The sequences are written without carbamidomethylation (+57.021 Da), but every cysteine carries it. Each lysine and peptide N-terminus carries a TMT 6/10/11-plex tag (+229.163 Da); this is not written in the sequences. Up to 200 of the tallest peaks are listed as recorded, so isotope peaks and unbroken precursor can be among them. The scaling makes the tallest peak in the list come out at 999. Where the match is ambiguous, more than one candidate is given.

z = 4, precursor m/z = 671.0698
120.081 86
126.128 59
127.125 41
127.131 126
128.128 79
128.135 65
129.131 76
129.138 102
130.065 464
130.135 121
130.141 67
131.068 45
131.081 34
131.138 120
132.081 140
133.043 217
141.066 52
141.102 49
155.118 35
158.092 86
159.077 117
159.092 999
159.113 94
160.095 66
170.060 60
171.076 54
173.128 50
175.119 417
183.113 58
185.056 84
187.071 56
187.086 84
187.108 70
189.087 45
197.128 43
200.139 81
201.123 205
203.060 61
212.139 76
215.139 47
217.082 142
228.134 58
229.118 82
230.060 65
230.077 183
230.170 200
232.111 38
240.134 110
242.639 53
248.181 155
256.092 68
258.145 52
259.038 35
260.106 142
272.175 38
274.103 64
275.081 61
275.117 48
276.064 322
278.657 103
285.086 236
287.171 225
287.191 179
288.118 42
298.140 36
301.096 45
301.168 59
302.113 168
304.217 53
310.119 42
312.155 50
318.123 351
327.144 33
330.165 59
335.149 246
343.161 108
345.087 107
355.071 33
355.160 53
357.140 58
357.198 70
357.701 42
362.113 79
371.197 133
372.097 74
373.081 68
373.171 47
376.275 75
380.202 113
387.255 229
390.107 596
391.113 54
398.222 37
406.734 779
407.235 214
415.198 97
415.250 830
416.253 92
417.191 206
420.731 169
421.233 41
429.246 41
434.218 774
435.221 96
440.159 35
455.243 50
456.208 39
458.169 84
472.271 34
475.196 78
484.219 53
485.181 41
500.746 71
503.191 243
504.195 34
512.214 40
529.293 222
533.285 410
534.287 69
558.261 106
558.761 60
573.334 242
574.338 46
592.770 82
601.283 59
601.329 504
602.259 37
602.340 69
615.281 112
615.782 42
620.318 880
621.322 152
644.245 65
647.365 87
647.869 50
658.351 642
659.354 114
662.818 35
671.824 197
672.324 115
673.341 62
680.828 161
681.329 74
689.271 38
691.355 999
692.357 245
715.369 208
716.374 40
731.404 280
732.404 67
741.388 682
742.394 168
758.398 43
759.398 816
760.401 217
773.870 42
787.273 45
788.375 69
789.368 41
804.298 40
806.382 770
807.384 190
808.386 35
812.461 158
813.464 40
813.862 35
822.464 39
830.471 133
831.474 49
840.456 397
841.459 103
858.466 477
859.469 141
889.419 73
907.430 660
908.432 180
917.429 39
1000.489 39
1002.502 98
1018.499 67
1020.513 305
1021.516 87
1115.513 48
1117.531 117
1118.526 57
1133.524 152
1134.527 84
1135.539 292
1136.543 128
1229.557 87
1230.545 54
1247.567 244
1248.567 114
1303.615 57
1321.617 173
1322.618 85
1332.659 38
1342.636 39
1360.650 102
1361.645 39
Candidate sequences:
- GQWGTVCDNLWDLTDASVVCR: 99%
Mods: only the fixed ones | Elemental formula: C112[13C]4H178N31[15N]O37S2 | Calculated mass: 2680.2577 Da | Precursor mass error: -2.8 ppm | Matched intensity: 74% | Backbone bonds with an ion: 20 of 20 | Organism: Homo sapiens | Order taken from the database: none
Peak labels:
ion	m/z
reporter ion	126.128
reporter ion	127.125
reporter ion	127.131
reporter ion	128.128
reporter ion	128.135
reporter ion	129.131
reporter ion	129.138
reporter ion	130.135
reporter ion	130.141
int(GT-CO)	131.081
reporter ion	131.138
imm. C(cam)	133.043
int(GT-H2O)	141.066
y1-NH3	158.092
int(GT)	159.077
imm. W	159.092
int(SV-CO)	159.113
imm. W M+1	160.095
int(TV-CO)	173.128
y1	175.119
int(TV-H2O)	183.113
int(DA)	187.071
int(SV)	187.108
int(TD-CO)	189.087
int(LT-H2O)	197.128
int(NL-CO)	200.139
int(TV)	201.123
int(LT)	215.139
int(TD)	217.082
int(NL)	228.134
int(DL)	229.118
int(DN)	230.077
whole tag	230.170
int(VC-CO)	232.111
int(GTV-H2O)	240.134
int(DAS-H2O)	256.092
int(GTV)	258.145
int(VC)	260.106
int(DAS)	274.103
int(CD)	276.064
b1	287.191
int(TDA)	288.118
int(WD)	302.113
int(DLT-H2O)	312.155
y2-NH3	318.123
int(DLT)	330.165
y2	335.149
int(DNL)	343.161
int(DASV)	373.171
a2	387.255
int(CDN)	390.107
int(CDN) M+1	391.113
b2-NH3	398.222
int(LWD)	415.198
b2	415.250
b2 M+1	416.253
y3-NH3	417.191
y3	434.218
y3 M+1	435.221
int(CDNL)	503.191
int(CDNL) M+1	504.195
y4	533.285
y4 M+1	534.287
a3	573.334
a3 M+1	574.338
b3	601.329
y5	620.318
y5 M+1	621.322
b4	658.351
b4 M+1	659.354
y6-H2O	673.341
y6	691.355
y6 M+1	692.357
a5	731.404
a5 M+1	732.404
b5-H2O	741.388
b5-H2O M+1	742.394
b5	759.398
b5 M+1	760.401
y7-H2O	788.375
y7	806.382
y7 M+1	807.384
y7 M+2	808.386
a6	830.471
a6 M+1	831.474
b6-H2O	840.456
b6-H2O M+1	841.459
b6	858.466
b6 M+1	859.469
y8-H2O	889.419
y8	907.430
y8 M+1	908.432
b7-H2O	1000.489
y9-H2O	1002.502
b7	1018.499
y9	1020.513
y9 M+1	1021.516
b8-H2O	1115.513
y10-H2O	1117.531
y10-H2O M+1	1118.526
b8	1133.524
b8 M+1	1134.527
y10	1135.539
y10 M+1	1136.543
b9-H2O	1229.557
b9-NH3	1230.545
b9	1247.567
b9 M+1	1248.567
y11-H2O	1303.615
y11	1321.617
y11 M+1	1322.618
a10	1332.659
b10-H2O	1342.636
b10	1360.650
b10 M+1	1361.645

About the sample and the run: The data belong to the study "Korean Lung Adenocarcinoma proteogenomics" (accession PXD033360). Sampled organism(s): Homo sapiens. The proteins underwent trypsin digestion. MS/MS on Q Exactive, fragmentation by HCD.